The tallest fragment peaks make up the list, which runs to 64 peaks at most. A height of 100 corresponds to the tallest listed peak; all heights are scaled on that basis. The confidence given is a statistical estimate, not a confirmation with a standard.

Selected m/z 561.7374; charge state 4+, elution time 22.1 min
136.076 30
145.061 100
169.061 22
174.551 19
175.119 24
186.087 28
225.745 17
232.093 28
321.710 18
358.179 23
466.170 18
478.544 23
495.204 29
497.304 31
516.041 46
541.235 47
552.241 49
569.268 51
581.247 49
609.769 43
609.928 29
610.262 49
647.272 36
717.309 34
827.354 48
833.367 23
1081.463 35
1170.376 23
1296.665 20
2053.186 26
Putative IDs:
1. SGSGQSSGYSQHGSGSSHSSGYR, high, 90%
Calculated mass: 2242.9224 Da; Precursor mass error: -0.8 ppm; Matched intensity: 61%; Cleavages seen: 9 of 22; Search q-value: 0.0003; Protein match: Hornerin (HRNR, Q86YZ3); Position in protein: 705-727; Order not shown by the fragments: S1-G2, G4-Q5, G8-Y9, S10-Q11, G13-H18, S19-Y22
Assignments: imm. Y = 136.076, b2 = 145.061, y1 = 175.119, int GQ = 186.087, b3 = 232.093, y14^3 = 478.544, y11^2 = 541.235, y5-17 = 552.241, y5 = 569.268, y12^2 = 609.769, y18^3 = 609.928, y18^3 13C = 610.262, y14^2 = 717.309, y16^2 = 827.354, y11 = 1081.463

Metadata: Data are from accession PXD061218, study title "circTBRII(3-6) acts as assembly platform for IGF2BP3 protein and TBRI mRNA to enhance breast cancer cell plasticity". Sample source (organism): Homo sapiens. Conditions of this sample: strain: MDA-MB-231; material: cell lysate; extract: RNA pull-down with biotinylated antisense probe, on-bead tryptic digest. Digestion of the proteins employed trypsin. Instrument = Orbitrap Exploris 480; fragmentation = HCD.